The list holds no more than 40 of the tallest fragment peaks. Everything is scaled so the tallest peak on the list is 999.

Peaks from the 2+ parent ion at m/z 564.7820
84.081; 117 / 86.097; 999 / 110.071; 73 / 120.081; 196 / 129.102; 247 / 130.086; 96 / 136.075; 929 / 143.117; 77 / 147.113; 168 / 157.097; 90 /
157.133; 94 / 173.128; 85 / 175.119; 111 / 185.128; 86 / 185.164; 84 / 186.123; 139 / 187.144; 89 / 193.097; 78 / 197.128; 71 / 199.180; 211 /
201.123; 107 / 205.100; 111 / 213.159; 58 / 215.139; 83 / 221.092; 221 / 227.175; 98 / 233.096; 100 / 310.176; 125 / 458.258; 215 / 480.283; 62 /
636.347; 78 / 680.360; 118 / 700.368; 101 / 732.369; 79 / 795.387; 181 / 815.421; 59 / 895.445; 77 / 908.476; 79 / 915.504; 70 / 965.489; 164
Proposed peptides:
1. YGLDAEGIYK: firm
Molecular formula: C52H77N11O17
Matched intensity: 58%
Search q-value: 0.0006
Peak labels:
84.081: Imm-K-NH3
86.097: Imm-L/I
129.102: y1-H2O
130.086: y1-NH3
136.075: Imm-Y
147.113: y1
193.097: a2
221.092: b2
310.176: y2
480.283: y4
680.360: y6
795.387: y7
908.476: y8
965.489: y9

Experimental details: Digestion was done with trypsin.